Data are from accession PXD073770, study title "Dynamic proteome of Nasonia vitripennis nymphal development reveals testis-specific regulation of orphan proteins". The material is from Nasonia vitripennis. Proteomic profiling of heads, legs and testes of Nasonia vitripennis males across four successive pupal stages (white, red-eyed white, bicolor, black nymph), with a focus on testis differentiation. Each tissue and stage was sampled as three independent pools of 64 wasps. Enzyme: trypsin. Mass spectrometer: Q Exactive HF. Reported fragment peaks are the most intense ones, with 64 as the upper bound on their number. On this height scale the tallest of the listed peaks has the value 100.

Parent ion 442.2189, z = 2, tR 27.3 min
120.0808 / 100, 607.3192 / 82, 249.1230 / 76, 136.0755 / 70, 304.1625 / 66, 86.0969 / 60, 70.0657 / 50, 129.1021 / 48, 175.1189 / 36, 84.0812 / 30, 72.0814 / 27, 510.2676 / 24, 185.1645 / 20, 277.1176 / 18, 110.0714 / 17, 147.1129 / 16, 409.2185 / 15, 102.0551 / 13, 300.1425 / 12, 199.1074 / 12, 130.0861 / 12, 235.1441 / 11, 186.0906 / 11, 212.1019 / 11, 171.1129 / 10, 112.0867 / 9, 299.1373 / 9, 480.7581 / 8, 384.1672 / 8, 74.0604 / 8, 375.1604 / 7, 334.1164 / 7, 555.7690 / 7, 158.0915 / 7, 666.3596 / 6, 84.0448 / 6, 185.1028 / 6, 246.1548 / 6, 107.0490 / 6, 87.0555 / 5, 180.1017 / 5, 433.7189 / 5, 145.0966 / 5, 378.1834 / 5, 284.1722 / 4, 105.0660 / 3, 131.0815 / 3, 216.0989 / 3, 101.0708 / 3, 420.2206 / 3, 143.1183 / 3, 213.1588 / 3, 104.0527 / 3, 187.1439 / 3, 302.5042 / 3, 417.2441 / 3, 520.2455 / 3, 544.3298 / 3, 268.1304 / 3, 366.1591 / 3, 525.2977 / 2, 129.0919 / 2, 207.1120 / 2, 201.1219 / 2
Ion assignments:
175.1189  y1
246.1548  y2
409.2185  y3
510.2676  y4
607.3192  y5
304.1625  y5++
277.1176  b2
158.0915  y1-NH3
249.1230  a2
171.1129  int. PT-CO
199.1074  int. PT
70.0657  imm. P
74.0604  imm. T
84.0448  imm. E-H2O
102.0551  imm. E
112.0867  imm. R-NH3
120.0808  imm. F
136.0755  imm. Y
Rank 1: FEPTYAR
Assignment confidence: 99%
Other candidates: -
Modifications: none; Elemental formula: C41H58N10O12; Calculated mass: 882.4236 Da; Bonds covered: 5 of 6; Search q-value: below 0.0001; Precursor neutral mass: 882.423 Da